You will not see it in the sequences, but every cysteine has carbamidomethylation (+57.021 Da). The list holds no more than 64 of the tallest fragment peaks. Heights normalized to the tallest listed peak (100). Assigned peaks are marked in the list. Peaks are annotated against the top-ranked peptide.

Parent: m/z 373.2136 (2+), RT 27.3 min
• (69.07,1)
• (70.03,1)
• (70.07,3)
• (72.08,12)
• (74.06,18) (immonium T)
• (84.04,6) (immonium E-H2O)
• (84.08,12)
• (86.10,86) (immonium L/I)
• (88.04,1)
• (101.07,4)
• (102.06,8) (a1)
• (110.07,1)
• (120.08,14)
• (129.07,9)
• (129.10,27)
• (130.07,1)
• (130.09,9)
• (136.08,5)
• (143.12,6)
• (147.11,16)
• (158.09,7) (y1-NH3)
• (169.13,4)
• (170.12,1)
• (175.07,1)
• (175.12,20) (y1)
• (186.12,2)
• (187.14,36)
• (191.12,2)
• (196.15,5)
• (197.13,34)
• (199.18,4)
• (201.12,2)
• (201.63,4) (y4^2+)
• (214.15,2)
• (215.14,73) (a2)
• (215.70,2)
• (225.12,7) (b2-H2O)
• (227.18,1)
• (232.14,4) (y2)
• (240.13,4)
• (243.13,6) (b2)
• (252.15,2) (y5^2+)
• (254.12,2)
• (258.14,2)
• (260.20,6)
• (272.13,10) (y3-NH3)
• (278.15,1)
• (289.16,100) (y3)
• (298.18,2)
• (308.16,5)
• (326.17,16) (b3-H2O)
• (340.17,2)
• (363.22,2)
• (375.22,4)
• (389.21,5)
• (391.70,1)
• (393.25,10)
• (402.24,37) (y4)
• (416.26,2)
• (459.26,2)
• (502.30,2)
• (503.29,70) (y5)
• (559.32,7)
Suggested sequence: EITIGGR 99%
Theoretical neutral mass: 744.4130 Da
Neutral mass: 744.413 Da
Order not fixed by the main ion series: E1-I2

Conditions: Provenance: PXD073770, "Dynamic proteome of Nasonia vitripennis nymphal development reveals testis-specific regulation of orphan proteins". The biological source of the sample is Nasonia vitripennis. Proteolysis was carried out with trypsin. For these measurements the instrument was Q Exactive HF.